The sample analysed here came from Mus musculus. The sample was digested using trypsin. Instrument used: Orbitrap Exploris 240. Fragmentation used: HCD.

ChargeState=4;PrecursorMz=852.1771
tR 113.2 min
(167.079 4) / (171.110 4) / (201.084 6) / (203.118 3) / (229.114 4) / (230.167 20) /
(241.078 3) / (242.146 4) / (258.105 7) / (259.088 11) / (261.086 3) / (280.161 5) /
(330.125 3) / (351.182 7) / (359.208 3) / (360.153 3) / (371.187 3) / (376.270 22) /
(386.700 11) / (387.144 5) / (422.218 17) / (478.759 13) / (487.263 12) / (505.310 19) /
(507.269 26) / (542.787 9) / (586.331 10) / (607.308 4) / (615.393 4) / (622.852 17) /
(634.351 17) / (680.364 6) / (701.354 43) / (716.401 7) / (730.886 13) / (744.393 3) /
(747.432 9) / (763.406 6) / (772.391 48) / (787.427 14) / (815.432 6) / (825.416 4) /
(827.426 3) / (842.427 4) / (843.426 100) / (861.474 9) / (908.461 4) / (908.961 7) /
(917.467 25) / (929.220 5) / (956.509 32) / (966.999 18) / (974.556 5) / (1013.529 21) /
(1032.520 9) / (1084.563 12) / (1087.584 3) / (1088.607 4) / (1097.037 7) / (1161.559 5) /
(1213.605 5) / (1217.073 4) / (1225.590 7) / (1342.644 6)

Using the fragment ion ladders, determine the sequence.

Converting the precursor at m/z 852.1771 (4+) to neutral mass gives 3404.679 Da.

Starting from water plus a proton (19.018), the y series reads from the C-terminus:
y1 376.270: +357.252 = K(+229.16)
y2 505.310: +129.040 = E
y3 634.351: +129.041 = E
y4 747.432: +113.081 = L/I
y5 861.474: +114.042 = N
y6 974.556: +113.082 = L/I
From the final y ion to the whole peptide (MH+): 2431.13 = a gap of unknown composition

b series, N-terminal end first, starting from the mass of a proton (1.007):
b1 359.208: +358.201 = E with the terminal +229.16
b2 487.263: +128.055 = Q
b3 586.331: +99.068 = V
b4 701.354: +115.023 = D
b5 772.391: +71.037 = A
b6 843.426: +71.035 = A
b7 956.509: +113.083 = L/I
b8 1013.529: +57.020 = G
b9 1084.563: +71.034 = A
b10 1213.605: +129.042 = E
b11 1342.644: +129.039 = E

Across the two ladders, b 1342.644 to the complement of y 974.556: 1089.49 = a gap of unknown composition

Combined: (tmt)-EQVDAALGAEE[1089.49]LNLEEK(tmt). These steps give only the mass of each gap. L stands for leucine or isoleucine, which have the same mass.

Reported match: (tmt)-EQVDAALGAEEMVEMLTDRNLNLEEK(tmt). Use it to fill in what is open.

1089.49 Da is MVEMLTDRN, whose residues add up to 1089.495.
Total: 3404.721 Da calculated, 3404.679 Da from the precursor.

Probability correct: 0.99
Fragment assignments: 843.426 -> b6, 772.391 -> b5, 701.354 -> b4, 956.509 -> b7, 917.467 -> y13^2+, 376.270 -> y1, 1013.529 -> b8, 230.167 -> tag ion, 505.310 -> y2, 966.999 -> y14^2+, 634.351 -> y3, 622.852 -> y8^2+, 787.427 -> y11^2+, 730.886 -> y10^2+, 1084.563 -> b9, 487.263 -> b2, 259.088 -> int EE, 586.331 -> b3, 861.474 -> y5, 1032.520 -> y15^2+, 747.432 -> y4, 908.961 -> y13-17^2+, 258.105 -> int DAA, 1097.037 -> y16^2+, 1225.590 -> y19^2+, 1342.644 -> b11, 815.432 -> a6, 201.084 -> int AE, 680.364 -> y9^2+, 1161.559 -> y17^2+, 387.144 -> int GAEE, 974.556 -> y6, 1213.605 -> b10, 229.114 -> int VE, 825.416 -> b6-18, 171.110 -> int LG, 1217.073 -> y19-17^2+, 242.146 -> int ALG, 908.461 -> y13-18^2+, 359.208 -> b1, 360.153 -> int EMV, 330.125 -> int AEE, 371.187 -> int DAAL, 744.393 -> a5, 241.078 -> int EE-18, 261.086 -> int EM